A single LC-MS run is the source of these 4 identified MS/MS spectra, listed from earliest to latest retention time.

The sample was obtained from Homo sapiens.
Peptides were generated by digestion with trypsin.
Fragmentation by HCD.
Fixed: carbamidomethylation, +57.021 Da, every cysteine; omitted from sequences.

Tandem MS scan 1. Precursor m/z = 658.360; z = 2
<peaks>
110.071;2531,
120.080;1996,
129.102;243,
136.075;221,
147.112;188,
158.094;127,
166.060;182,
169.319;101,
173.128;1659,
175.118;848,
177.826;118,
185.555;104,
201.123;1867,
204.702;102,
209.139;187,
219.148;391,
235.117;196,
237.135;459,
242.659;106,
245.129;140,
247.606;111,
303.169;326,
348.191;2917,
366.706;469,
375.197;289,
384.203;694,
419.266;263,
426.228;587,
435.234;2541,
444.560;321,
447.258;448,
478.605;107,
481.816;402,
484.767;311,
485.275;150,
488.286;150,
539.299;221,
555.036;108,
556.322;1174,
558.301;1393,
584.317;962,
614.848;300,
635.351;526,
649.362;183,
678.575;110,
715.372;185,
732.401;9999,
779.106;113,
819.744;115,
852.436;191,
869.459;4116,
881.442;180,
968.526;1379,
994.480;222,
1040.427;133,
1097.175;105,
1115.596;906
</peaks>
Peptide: SLFVHPFLAER - almost certain, 99%
Ion assignments: 175.118: y1 +R; 375.197: y3 +AE; 488.286: y4 +L; 635.351: y5 +F; 732.401: y6 +P; 366.706: y6++; 869.459: y7 +H; 435.234: y7++; 968.526: y8 +V; 484.767: y8++; 1115.596: y9 +F; 558.301: y9++; 614.848: y10++ +L; 201.123: b2 +SL; 348.191: b3 +F; 447.258: b4 +V; 584.317: b5 +H; 158.094: y1-NH3; 715.372: y6-NH3; 852.436: y7-NH3; 426.228: y7-H2O++; 173.128: a2; 419.266: a4; 556.322: a5; 209.139: int. VH-CO; 235.117: int. HP; 237.135: int. VH; 245.129: int. PF; 384.203: int. FVH; 110.071: immonium H; 120.080: immonium F

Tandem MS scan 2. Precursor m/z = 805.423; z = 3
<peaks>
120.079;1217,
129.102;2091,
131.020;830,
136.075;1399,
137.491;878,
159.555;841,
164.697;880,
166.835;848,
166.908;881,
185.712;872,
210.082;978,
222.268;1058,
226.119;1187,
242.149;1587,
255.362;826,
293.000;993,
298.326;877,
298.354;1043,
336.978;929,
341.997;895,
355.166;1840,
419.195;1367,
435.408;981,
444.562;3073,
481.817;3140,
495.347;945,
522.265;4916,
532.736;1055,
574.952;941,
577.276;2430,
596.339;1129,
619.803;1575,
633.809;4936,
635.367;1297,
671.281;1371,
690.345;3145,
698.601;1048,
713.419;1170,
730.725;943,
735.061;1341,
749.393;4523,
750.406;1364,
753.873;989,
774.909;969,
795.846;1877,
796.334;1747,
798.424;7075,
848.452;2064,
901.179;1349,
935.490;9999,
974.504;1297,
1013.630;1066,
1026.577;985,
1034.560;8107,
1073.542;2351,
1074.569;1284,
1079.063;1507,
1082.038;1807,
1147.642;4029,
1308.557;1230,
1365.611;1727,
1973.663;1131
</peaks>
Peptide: CPNADLKPQEILVSVNIPYSR with an M+1 precursor - highly likely, 90%
Ion assignments: 522.265: y4; 749.393: y6 +NI; 848.452: y7 +V; 935.490: y8 +S; 1034.560: y9 +V; 1147.642: y10 +L; 671.281: b6; 633.809: b11++; 690.345: b12++ +L; 750.406: y13-H2O++; 226.119: int. PQ; 136.075: immonium Y

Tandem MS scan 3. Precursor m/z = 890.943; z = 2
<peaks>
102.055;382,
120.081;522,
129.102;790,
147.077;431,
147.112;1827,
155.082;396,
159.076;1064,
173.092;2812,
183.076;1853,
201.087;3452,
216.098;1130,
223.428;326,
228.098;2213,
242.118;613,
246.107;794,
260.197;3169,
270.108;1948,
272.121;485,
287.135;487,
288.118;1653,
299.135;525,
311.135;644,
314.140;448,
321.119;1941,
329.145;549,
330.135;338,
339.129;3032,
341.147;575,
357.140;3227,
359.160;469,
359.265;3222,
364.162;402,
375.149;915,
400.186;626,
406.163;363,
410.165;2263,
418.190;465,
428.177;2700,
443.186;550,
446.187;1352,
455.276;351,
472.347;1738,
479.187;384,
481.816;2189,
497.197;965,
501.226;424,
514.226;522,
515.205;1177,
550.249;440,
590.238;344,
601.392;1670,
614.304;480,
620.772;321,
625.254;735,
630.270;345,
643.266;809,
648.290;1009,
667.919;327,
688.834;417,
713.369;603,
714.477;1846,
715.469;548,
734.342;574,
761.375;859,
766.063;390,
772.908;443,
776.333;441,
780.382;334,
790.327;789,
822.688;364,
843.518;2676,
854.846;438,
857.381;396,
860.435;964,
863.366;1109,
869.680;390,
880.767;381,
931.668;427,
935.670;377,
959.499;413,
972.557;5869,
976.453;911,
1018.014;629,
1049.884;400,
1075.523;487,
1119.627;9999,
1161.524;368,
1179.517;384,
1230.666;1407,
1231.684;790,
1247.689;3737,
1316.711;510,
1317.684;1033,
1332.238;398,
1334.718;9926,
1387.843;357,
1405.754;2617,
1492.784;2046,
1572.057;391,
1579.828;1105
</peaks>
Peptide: EASSASQFEELEIVLK with an M+1 precursor - highly likely, 90%
Ion assignments: 147.112: y1 +K; 260.197: y2 +L; 359.265: y3 +V; 472.347: y4 +I; 601.392: y5 +E; 714.477: y6 +L; 843.518: y7 +E; 972.557: y8 +E; 1119.627: y9 +F; 1247.689: y10 +Q; 1334.718: y11 +S; 1405.754: y12 +A; 1492.784: y13 +S; 1579.828: y14 +S; 201.087: b2 +EA; 288.118: b3 +S; 375.149: b4 +S; 446.187: b5 +A; 1179.517: b11; 129.102: y1-H2O; 1230.666: y10-NH3; 1316.711: y11-H2O; 1317.684: y11-NH3; 183.076: b2-H2O; 270.108: b3-H2O; 357.140: b4-H2O; 428.177: b5-H2O; 515.205: b6-H2O; 643.266: b7-H2O; 790.327: b8-H2O; 102.055: a1; 173.092: a2; 418.190: a5; 159.076: int. AS; 216.098: int. SQ; 228.098: int. ASS-H2O; 246.107: int. ASS; 287.135: int. ASQ; 406.163: int. FEE; 120.081: immonium F

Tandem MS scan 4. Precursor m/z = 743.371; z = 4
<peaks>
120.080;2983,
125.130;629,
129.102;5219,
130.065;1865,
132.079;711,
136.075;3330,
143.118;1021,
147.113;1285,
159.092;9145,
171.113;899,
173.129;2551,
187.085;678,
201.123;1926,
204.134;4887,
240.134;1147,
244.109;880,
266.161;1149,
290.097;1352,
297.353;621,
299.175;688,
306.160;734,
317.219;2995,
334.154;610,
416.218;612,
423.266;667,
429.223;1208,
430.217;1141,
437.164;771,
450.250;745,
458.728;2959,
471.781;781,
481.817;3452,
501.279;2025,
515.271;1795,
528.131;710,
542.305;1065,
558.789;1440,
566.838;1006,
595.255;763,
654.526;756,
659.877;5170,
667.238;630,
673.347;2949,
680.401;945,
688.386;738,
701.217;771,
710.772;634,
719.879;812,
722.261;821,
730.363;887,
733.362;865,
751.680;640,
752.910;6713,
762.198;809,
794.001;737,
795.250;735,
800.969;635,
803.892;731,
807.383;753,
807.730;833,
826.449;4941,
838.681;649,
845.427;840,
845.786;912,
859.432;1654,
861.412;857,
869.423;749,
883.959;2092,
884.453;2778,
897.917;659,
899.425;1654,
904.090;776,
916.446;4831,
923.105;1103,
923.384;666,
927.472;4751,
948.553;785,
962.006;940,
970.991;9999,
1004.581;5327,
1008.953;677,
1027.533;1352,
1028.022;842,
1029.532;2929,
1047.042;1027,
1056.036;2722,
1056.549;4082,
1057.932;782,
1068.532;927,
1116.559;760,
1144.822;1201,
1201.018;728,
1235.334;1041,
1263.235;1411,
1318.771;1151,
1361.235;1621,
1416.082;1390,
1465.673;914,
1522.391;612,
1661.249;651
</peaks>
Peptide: KHYLMWGLSSDFWGEKPNLSYIIGK with an M+1 precursor - highly likely, 90%
Ion assignments: 147.113: y1 +K; 204.134: y2 +G; 317.219: y3 +I; 680.401: y6 +SYI; 1004.581: y9 +PNL; 566.838: y10++ +K; 659.877: y12++ +GE; 752.910: y13++ +W; 826.449: y14++ +F; 883.959: y15++ +D; 927.472: y16++ +S; 970.991: y17++ +S; 1027.533: y18++ +L; 1056.036: y19++ +G; 266.161: b2 +KH; 429.223: b3 +Y; 542.305: b4 +L; 673.347: b5 +M; 859.432: b6 +W; 430.217: b6++; 916.446: b7 +G; 458.728: b7++; 306.160: b7+++; 1029.532: b8 +L; 515.271: b8++; 1116.559: b9 +S; 558.789: b9++; 1465.673: b12 +SDF; 733.362: b12++; 129.102: y1-H2O; 1047.042: y19-H2O++; 899.425: b7-NH3; 143.118: int. GL-CO; 171.113: int. GL; 173.129: int. LS-CO; 201.123: int. LS; 244.109: int. WG; 290.097: int. SSD; 334.154: int. FW; 437.164: int. SSDF; 120.080: immonium F; 136.075: immonium Y; 159.092: immonium W; 884.453: y15++ 13C